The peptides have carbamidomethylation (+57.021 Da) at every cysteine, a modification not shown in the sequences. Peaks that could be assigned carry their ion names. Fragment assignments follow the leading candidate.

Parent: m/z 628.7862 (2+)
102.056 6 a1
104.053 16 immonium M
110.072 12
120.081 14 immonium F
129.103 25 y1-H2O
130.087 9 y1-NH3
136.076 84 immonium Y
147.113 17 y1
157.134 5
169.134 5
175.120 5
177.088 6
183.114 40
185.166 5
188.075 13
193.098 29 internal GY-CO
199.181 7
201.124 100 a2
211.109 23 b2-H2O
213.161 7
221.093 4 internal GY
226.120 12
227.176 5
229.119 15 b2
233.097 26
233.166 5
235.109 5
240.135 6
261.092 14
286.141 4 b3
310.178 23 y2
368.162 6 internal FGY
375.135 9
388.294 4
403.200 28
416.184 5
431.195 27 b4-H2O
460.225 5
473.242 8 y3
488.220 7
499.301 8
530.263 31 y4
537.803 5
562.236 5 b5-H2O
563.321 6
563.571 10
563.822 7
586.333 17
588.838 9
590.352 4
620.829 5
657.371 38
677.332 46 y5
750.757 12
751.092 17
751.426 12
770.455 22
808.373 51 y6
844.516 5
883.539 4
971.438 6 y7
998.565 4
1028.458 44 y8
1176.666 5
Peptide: EVGYMFGYYK [99%]
Mass error: -0.4 ppm
Probable second peptide in the scan: AGMDLLASPNLR, 2+, precursor 629.33. Ions: y1 175.120, b4 375.135, b5 488.220, y4 499.301, y5 586.333, y6 657.371, y7 770.455, y8 883.539, y9 998.565

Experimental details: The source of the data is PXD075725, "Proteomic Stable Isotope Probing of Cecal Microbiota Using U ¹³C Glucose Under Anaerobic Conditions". Experimental condition: organism: mouse cecal microbiota; treatment: 100% U-13C glucose labelling; medium: deoxygenated M9 medium with 0.3 g/L sodium thioglycolate; setting: anaerobic incubation. Protease used: trypsin. Instrument: Orbitrap Fusion Lumos, HCD.